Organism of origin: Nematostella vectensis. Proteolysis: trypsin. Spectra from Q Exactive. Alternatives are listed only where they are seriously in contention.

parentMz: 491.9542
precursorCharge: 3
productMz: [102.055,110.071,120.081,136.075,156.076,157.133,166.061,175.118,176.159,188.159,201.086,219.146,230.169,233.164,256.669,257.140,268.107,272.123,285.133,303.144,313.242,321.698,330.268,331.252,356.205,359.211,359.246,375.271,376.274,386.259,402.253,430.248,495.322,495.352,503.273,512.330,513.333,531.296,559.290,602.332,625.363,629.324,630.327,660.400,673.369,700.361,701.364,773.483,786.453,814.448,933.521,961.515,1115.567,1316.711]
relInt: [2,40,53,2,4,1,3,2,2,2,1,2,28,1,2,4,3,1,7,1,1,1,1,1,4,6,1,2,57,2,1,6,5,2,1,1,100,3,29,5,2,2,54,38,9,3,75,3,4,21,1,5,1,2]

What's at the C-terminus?
Lysine, written K.

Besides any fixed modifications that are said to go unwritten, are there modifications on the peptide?
Yes, it bears a TMT 6/10/11-plex tag on the N-terminus and a TMT 6/10/11-plex tag on K9.

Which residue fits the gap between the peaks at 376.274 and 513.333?
The difference is 137.059, which corresponds to histidine (H), residue mass 137.059.

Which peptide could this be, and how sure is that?
(+229.16)-EAEAAIFHK(+229.16)
Probability correct: 0.99
Other possibilities: nothing close

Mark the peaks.
376.27 y1
513.33 y2
660.40 y3
773.48 y4
359.21 b1
430.25 b2
559.29 b3
630.33 b4
701.36 b5
814.45 b6
961.52 b7
359.25 y1-NH3
495.32 y2-H2O
402.25 a2
531.30 a3
602.33 a4
673.37 a5
786.45 a6
933.52 a7
201.09 internal AE
257.14 internal FH-CO
272.12 internal AEA
285.13 internal FH
102.06 imm E
110.07 imm H
120.08 imm F
230.17 intact tag

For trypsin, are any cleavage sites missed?
No.

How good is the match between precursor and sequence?
Using the theoretical m/z of 491.9537, one obtains an error of +1.0 ppm.

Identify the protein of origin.
Pyruvate kinase (NEMVEDRAFT_v1g157664, A7RER9), residues 379 to 387.

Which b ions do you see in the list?
b1, b2, b3, b4, b5, b6 and b7.